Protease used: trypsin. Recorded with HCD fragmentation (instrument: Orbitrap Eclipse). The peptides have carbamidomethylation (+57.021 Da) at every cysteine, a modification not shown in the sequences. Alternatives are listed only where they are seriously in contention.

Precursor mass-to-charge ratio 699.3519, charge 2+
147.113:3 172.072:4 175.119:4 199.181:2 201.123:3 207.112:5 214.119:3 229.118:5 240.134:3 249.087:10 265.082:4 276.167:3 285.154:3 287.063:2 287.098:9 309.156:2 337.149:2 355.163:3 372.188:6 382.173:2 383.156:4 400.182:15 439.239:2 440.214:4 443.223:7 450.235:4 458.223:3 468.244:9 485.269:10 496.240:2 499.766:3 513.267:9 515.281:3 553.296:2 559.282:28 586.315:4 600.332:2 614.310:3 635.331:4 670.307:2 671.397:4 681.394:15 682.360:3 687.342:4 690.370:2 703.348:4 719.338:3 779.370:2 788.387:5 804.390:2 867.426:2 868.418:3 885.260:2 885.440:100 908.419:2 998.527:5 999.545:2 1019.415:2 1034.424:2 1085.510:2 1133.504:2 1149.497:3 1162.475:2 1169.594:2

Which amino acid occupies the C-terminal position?
R = arginine.

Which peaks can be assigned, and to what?
172.072: GN internal, 175.119: y1, 201.123: a2, 229.118: b2, 276.167: y2, 285.154: GNL internal, 287.098: DGN internal, 372.188: a4, 382.173: b4-H2O, 383.156: b4-NH3, 400.182: b4, 443.223: y8++, 485.269: a5, 496.240: b5-NH3, 499.766: y9++, 513.267: b5, 559.282: y5, 687.342: y6, 788.387: y7, 867.426: y8-H2O, 868.418: y8-NH3, 885.440: y8, 998.527: y9, 1169.594: y11

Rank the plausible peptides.
1) LDGNLPTQPGETR (0.99)

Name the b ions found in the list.
b2, b4 and b5.

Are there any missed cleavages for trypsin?
There are none.

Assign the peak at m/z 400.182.
Ion: b4. m/z: 400.182. Corresponds to the first 4 residues (LDGN), charge 1+.